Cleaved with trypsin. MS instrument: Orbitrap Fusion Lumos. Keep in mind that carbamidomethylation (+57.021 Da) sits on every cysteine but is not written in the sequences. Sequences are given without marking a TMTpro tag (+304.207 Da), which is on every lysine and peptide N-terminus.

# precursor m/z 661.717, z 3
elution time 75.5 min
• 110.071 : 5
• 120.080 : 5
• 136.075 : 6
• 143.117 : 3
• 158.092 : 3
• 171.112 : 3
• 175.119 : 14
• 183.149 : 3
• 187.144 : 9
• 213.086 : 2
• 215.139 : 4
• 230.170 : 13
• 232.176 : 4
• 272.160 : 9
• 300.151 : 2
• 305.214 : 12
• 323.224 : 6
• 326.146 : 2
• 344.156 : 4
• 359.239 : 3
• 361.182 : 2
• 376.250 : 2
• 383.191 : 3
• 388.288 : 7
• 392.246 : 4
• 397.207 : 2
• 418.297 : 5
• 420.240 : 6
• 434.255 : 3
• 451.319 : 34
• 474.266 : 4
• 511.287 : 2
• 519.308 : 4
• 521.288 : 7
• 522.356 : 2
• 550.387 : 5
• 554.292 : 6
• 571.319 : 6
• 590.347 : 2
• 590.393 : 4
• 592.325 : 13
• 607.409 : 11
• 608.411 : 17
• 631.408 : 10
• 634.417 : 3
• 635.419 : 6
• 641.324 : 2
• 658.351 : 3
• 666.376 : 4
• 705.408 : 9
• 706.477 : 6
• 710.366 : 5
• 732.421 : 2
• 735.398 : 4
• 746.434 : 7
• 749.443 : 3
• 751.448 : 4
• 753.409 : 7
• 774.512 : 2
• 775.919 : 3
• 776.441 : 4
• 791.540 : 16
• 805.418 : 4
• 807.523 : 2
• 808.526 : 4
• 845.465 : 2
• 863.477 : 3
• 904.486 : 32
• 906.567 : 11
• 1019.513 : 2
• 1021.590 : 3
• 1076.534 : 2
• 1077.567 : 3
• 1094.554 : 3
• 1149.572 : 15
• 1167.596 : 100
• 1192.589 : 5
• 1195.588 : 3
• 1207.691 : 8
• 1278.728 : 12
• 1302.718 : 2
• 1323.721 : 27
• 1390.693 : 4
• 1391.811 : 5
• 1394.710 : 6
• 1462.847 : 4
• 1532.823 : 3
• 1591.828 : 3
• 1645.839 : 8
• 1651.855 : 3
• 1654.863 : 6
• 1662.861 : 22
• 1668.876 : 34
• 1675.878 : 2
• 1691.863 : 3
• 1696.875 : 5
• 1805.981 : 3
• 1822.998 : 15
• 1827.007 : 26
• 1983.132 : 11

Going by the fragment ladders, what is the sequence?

Since the precursor at m/z 661.717 has charge 3+, its neutral mass is 1982.129 Da.

y ladder, read from the C-terminal end, beginning with water plus a proton (19.018):
y1 451.319: +432.301 = K(+304.21)
y ion 791.540: +340.221 = a gap that this step does not resolve
y ion 906.567: +115.027 = D
y ion 1021.590: +115.023 = D
y ion 1207.691: +186.101 = a mass that would fit S + V
y ion 1278.728: +71.037 = A
y ion 1391.811: +113.083 = L/I
y ion 1462.847: +71.036 = A
Difference between MH+ and the last y ion: 520.29 = a mass that would fit D + T, or E + S, after taking off the terminal +304.21

We read the b series from the N-terminus, starting from a proton (1.007):
b1 392.246: +391.239 = S with the terminal +304.21
b2 521.288: +129.042 = E
b3 592.325: +71.037 = A
b4 705.408: +113.083 = L/I
b5 776.441: +71.033 = A
b6 863.477: +87.036 = S
b8 1077.567: +214.090 = a mass that would fit D + V
b9 1192.589: +115.022 = D
b ion 1532.823: +340.234 = a gap that this step does not resolve
Difference between MH+ less water and the last b ion: 432.30 = K(+304.21)

Across the two ladders, b 863.477 to the complement of y 1021.590: 99.08 = V

Result: SEALASVDD[340.234 Da]K, incomplete where a mass is shown. L stands for leucine or isoleucine, which have the same mass.

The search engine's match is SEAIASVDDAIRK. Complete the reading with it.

The gap of 340.234 is AIR, calculated 340.222.
Total: 1982.129 Da calculated, 1982.129 Da from the precursor.

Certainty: 99%
Assigned peaks: 305.214 [intact tag], 392.246 [b1], 451.319 [y1], 521.288 [b2], 590.393 [y2-NH3], 592.325 [b3], 705.408 [b4], 774.512 [y4-NH3], 776.441 [b5], 791.540 [y4], 845.465 [b6-H2O], 863.477 [b6], 906.567 [y5], 1021.590 [y6], 1077.567 [b8], 1192.589 [b9], 1207.691 [y8], 1278.728 [y9], 1391.811 [y10], 1462.847 [y11], 1532.823 [b12], 1983.132 [prec]
Another precursor seems to contribute: DVFSPIGER (2+, m/z 662.37): 175.119 [y1], 361.182 [y3], 474.266 [y4], 519.308 [b2], 571.319 [y5], 658.351 [y6], 666.376 [b3], 753.409 [b4], 805.418 [y7], 904.486 [y8]